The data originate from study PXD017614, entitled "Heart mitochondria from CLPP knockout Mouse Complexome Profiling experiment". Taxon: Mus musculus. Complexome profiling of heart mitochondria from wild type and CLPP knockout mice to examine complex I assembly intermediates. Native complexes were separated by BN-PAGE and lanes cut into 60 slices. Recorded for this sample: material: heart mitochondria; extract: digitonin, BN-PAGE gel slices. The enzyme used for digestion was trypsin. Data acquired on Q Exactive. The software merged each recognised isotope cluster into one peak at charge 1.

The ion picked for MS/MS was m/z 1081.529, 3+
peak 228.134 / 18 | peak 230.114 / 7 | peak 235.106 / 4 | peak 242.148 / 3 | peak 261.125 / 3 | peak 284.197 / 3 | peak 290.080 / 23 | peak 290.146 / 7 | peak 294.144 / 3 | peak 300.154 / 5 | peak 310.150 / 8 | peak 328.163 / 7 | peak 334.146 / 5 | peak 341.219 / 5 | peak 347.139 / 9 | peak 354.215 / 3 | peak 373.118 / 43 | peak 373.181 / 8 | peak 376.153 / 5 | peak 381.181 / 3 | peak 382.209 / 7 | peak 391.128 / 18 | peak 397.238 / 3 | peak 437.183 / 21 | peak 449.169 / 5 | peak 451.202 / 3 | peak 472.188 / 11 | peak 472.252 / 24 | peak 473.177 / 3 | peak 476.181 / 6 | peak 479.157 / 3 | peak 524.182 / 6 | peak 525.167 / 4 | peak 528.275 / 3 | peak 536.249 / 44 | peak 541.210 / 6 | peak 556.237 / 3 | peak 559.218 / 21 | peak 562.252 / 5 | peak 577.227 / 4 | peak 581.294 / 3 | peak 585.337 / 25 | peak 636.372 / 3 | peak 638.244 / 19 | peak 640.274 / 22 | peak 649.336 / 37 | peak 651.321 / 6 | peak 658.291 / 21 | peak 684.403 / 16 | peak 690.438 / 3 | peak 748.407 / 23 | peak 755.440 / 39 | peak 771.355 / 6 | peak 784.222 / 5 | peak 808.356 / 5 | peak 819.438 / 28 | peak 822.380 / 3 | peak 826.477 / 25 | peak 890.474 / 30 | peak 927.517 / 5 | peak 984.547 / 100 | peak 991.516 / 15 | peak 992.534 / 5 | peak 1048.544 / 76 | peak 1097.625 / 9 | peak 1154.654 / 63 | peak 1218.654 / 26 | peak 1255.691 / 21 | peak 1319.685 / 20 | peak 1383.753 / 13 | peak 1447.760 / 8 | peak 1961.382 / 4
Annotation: 290.146 y2 +DR; 437.183 y3 +M(+15.99); 536.249 y4 +V; 649.336 y5 +I; 748.407 y6 +V; 819.438 y7 +A; 890.474 y8 +A; 991.516 y9 +T; 1048.544 y10 +G; 1218.654 y12 +GL; 1319.685 y13 +T; 1447.760 y14 +Q; 347.139 b3 +SVC(+57.02); 476.181 b4 +E; 577.227 b5 +T; 373.181 y3-CH4SO; 472.252 y4-CH4SO; 585.337 y5-CH4SO; 684.403 y6-CH4SO; 755.440 y7-CH4SO; 826.477 y8-CH4SO; 984.547 y10-CH4SO; 1097.625 y11-CH4SO; 1154.654 y12-CH4SO; 1383.753 y14-CH4SO; 559.218 b5-H2O; 658.291 b6-H2O; 228.134 internal-GLG; 230.114 internal-GTA; 242.148 internal-AAV; 284.197 internal-ALV; 300.154 internal-DAL; 328.163 internal-QAQ; 341.219 internal-LVQ; 373.118 internal-C(+57.02)ET-H2O; 376.153 internal-LM(+15.99)D; 391.128 internal-C(+57.02)ET; 449.169 internal-DFDA; 525.167 internal-M(+15.99)DFD
Candidate: SVC(+57.02)ETVLM(+15.99)DFDALVQAQTGLGTAAVIVM(+15.99)DR
Certainty: 99%
Chemical formula: C137H228N36O48S3
Share of listed intensity explained: 80%
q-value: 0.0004
Neutral mass: 3241.565 Da
Residues whose order the peaks leave open: S1-C3, V6-A16, G19-L20, D29-R30